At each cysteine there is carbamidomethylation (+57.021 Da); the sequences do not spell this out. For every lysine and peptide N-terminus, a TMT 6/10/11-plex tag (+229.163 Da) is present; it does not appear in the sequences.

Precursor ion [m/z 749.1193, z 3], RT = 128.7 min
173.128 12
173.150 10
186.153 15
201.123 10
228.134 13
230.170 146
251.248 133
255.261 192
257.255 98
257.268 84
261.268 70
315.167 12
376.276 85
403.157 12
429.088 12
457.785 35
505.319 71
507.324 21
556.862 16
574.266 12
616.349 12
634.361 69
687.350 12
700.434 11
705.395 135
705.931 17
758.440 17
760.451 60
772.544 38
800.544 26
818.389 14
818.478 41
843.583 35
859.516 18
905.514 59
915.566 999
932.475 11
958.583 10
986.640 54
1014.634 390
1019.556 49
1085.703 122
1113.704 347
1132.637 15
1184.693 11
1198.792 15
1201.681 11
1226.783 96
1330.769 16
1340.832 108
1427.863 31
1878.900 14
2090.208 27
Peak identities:
376.276,y1
505.319,y2
634.361,y3
705.395,y4
818.478,y5
905.514,y6
1019.556,y7
1132.637,y8
1330.769,y10
800.544,b4
915.566,b5
1014.634,b6
1113.704,b7
1226.783,b8
1340.832,b9
1427.863,b10
616.349,y3-H2O
772.544,a4
986.640,a6
1085.703,a7
1198.792,a8
173.128,int(SL-CO)
201.123,int(SL)
228.134,int(LN)
315.167,int(LNS)
230.170,whole tag
Putative peptide: GKGVDVVLNSLAEEK
Assignment confidence: near certain
Modified residues: only the fixed ones
Precursor error: +2.8 ppm
Share of listed intensity explained: 75%
Backbone bonds with an ion: 11 of 14

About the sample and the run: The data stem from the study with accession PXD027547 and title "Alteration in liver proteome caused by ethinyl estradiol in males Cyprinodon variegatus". Sample: Cyprinodon variegatus. Sample details: run type: fraction series; material: liver; sex: male; TMT mix: 5 ethinyl estradiol 100 ng/L pools and 5 solvent control (DMSO) pools; time: 7 days exposure. The protease used was trypsin. Mass spectrometer: LTQ Orbitrap Elite.